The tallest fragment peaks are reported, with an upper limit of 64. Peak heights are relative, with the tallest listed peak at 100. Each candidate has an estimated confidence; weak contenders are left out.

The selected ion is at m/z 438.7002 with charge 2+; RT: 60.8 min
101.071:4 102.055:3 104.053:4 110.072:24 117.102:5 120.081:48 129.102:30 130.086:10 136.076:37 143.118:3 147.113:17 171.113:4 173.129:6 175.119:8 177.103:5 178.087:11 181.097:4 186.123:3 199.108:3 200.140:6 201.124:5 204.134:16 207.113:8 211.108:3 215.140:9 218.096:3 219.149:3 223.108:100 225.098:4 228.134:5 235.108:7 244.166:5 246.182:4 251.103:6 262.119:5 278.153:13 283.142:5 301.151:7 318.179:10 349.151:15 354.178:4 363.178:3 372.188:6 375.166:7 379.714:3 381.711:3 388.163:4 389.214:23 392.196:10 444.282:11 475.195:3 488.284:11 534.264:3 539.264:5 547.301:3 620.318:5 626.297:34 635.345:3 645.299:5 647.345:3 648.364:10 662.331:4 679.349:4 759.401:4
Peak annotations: 104.053 = immonium M | 120.081 = immonium F | 129.102 = y1-H2O | 130.086 = y1-NH3 | 136.076 = immonium Y | 147.113 = y1 | 207.113 = int(SF-CO) | 223.108 = a2 | 235.108 = int(SF) | 251.103 = b2 | 262.119 = int(FN) | 278.153 = y2 | 349.151 = int(SFN) | 375.166 = y3-NH3 | 392.196 = y3 | 539.264 = y4 | 626.297 = y5
Top candidate: SYSFNMK 99%
Mods: none; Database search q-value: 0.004; Measured neutral mass: 875.386 Da; Order taken from the database: S1-Y2

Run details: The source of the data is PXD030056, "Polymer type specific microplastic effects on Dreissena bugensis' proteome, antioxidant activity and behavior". Species sampled: Dreissena rostriformis bugensis. Experimental condition: material: digestive gland. The digesting enzyme was trypsin. The experiment used Q Exactive HF-X as its mass spectrometer.